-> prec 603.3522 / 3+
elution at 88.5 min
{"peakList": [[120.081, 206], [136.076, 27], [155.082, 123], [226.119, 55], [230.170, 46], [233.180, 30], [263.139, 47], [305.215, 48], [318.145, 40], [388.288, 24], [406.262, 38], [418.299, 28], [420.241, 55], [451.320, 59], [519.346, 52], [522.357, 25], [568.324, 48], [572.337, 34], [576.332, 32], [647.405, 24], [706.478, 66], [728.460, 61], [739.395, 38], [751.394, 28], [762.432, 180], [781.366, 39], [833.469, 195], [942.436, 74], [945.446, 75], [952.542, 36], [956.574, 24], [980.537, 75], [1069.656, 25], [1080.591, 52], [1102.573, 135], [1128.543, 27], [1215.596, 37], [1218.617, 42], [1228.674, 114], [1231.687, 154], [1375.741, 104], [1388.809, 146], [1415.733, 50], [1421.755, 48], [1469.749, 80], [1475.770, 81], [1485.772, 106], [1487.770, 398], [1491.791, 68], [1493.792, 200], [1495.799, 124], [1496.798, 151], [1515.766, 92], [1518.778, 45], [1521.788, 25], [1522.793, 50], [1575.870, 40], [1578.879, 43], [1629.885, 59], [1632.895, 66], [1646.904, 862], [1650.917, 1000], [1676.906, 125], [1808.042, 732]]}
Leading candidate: (+304.21)-DGVYILDLAAK(+304.21) plus a sodium ion in place of a proton (+21.982 Da), site not determined
Assignment confidence: 0.40
Neutral mass: 1807.035 Da
Fragment assignments:
| m/z | ion |
|---|---|
| 1808.04 | p+ |
| 1388.81 | y10+ |
| 1102.57 | b7+ |
| 706.48 | y4+ |
| 451.32 | y1+ |
| 420.24 | b1+ |
| 305.22 | intact tag |
| 739.40 | b4+ |
| 576.33 | b3+ |
| 136.08 | Imm-Y |
| 1069.66 | y7+ |
| 522.36 | y2+ |
| 956.57 | y6+ |

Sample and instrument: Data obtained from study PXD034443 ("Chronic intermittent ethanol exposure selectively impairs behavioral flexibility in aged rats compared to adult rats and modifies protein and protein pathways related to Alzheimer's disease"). Sample species: Rattus norvegicus. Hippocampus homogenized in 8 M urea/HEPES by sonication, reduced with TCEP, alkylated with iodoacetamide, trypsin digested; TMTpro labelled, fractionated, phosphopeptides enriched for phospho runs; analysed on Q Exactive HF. Conditions of this sample: material: hippocampus; time: aged (70 weeks old at start); tmt mix: ethanol gavage and water gavage rats; fraction: 7. Proteolysis: trypsin. For these measurements the instrument was Q Exactive HF.